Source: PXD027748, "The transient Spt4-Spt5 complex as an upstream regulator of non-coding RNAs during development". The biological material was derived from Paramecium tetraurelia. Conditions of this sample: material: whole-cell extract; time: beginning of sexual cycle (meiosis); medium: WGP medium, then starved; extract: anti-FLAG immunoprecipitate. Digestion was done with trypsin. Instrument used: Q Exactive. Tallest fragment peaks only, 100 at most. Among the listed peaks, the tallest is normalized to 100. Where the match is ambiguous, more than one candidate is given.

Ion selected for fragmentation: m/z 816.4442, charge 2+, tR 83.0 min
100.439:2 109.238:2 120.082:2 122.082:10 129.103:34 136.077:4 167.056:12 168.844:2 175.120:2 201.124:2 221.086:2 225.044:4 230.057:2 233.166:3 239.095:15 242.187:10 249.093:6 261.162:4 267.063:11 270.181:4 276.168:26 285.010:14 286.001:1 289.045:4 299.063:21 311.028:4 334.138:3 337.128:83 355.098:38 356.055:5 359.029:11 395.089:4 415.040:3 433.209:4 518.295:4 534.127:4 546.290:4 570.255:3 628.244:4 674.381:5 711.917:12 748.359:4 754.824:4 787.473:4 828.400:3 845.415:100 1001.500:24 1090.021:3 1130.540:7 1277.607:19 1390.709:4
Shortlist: {"LKIFEGVPPPYDTR": "99%"}
Modified residues: none
Formula: C77H118N18O21
Calculated monoisotopic mass: 1630.8719 Da
Mass error: +1.2 ppm
Bonds covered: 8 of 13
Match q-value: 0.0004
Measured neutral mass: 1630.874 Da
Explained peaks: 175.12 y1 +R | 276.17 y2 +T | 748.36 y6 | 845.42 y7 +P | 1001.50 y9 +GV | 1130.54 y10 +E | 1277.61 y11 +F | 1390.71 y12 +I | 242.19 b2 +LK | 787.47 b7 | 828.40 y7-NH3 | 334.14 internal FEG | 433.21 internal FEGV | 518.30 internal KIFE | 570.26 internal PPPYD | 120.08 imm F | 136.08 imm Y